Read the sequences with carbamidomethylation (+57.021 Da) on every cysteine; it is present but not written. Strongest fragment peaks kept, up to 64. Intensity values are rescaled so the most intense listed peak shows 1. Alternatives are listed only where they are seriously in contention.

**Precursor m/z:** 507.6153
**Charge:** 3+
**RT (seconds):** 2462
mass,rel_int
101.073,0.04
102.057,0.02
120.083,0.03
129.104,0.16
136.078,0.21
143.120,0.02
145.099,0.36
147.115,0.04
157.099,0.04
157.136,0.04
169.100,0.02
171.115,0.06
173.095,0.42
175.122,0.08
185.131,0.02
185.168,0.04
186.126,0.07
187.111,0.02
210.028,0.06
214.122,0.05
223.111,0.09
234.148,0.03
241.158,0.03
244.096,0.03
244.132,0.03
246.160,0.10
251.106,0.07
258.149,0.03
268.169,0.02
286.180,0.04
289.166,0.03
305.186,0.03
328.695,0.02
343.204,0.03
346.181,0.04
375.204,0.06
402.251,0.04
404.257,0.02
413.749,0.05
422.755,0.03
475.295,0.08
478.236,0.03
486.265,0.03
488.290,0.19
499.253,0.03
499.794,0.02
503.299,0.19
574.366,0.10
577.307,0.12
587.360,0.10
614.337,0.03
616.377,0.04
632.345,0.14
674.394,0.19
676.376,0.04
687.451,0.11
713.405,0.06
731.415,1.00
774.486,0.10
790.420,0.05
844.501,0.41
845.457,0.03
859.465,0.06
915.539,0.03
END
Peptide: KDYAVVNVETLNR (very strong, 99%)
Modifications: none | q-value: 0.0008 | From protein: Large ribosomal subunit protein uL15 (rplO, A0A1D2LJQ8) | Protein positions: 72-84 | Species: Brochothrix thermosphacta | Observed mass: 1519.824 Da | Stretches of unproven order: K1-D2, Y3-A4
Ion assignments:
731.415 y6
136.078 imm. Y
503.299 y4
632.345 y5
577.307 b5
175.122 y1
713.405 y6-H2O
790.420 b7
676.376 b6
402.251 y3
614.337 y5-H2O
289.166 y2
845.457 y7
478.236 b4
244.132 b2
102.057 imm. E

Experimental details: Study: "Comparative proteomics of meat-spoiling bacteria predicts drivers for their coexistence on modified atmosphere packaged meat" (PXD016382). Conditions of this sample: material: bacterial cells; medium: meat simulation medium; time: exponential growth phase. Peptides were generated by digestion with trypsin. Note that the data were acquired on Q Exactive HF-X with HCD fragmentation.